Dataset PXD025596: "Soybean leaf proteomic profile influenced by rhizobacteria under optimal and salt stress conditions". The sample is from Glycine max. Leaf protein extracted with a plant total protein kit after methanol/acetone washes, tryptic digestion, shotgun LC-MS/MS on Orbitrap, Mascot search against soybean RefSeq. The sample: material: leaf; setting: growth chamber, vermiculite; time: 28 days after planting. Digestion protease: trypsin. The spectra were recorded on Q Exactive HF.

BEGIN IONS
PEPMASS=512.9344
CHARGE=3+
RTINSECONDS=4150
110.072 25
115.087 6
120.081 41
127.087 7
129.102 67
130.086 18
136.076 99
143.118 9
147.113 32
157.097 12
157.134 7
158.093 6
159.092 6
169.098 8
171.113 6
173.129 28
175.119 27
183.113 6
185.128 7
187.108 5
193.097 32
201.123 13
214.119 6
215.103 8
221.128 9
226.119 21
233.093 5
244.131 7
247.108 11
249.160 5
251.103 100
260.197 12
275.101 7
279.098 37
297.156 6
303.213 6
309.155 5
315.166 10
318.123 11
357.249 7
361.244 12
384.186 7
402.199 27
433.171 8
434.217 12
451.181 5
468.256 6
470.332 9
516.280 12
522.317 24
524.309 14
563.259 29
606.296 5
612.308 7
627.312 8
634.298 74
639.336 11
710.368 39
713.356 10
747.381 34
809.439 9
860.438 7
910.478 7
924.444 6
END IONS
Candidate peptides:
- DKASPQTVADYTLK 99%
Modified residues: none
Formula: C67H109N17O24
Matched intensity: 36%
Bond coverage: 11 of 13
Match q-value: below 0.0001
Precursor neutral mass: 1535.781 Da
Peak annotations:
| m/z | ion |
|---|---|
| 129.102 | y1-H2O |
| 130.086 | y1-NH3 |
| 136.076 | imm. Y |
| 147.113 | y1 |
| 226.119 | b2-H2O |
| 244.131 | b2 |
| 260.197 | y2 |
| 297.156 | b3-H2O |
| 315.166 | b3 |
| 361.244 | y3 |
| 384.186 | b4-H2O |
| 402.199 | b4 |
| 451.181 | ADYT internal |
| 524.309 | y4 |
| 627.312 | b6 |
| 639.336 | y5 |
| 710.368 | y6 |
| 809.439 | y7 |
Looks chimeric with: DYLAEVC(cam)R (2+), giving y1 175.119, b2 279.098, y3 434.217, y4 563.259, y5 634.298, y6 747.381